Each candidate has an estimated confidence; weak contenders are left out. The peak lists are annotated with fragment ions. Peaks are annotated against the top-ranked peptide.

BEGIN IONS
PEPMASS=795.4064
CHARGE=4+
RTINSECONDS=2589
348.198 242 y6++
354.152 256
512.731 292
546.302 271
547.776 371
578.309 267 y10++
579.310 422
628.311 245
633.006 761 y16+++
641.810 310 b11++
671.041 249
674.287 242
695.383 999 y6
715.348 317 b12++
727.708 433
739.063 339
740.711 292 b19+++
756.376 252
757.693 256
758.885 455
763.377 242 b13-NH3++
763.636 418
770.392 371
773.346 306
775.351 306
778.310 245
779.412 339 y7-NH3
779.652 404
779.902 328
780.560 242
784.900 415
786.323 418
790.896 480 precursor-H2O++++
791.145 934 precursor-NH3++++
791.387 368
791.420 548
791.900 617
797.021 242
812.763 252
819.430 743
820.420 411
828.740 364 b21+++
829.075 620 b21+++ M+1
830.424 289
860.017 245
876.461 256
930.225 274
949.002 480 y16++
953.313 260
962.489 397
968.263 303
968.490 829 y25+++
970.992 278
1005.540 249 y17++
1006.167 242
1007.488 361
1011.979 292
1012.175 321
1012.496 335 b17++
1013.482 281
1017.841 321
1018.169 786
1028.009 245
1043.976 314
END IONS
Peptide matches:
1. KM(+15.99)PVTYDNGFLFIHTDKPVYTPHQSVK [fairly confident, 90%]
Molecular formula: C147H220N36O41S | Error: +0.2 ppm | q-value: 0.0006 | Protein: Complement component 5 (C5, A0A0F6QMJ3) | Neutral mass: 3177.596 Da

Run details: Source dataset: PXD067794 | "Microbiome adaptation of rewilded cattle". The analysed material came from Bos taurus. Sample details: material: feces; setting: rewilded free-ranging herd, forest and coastal foraging; extract: microbial cell protein, in-gel tryptic digest. Enzyme: trypsin. The data come from timsTOF Pro.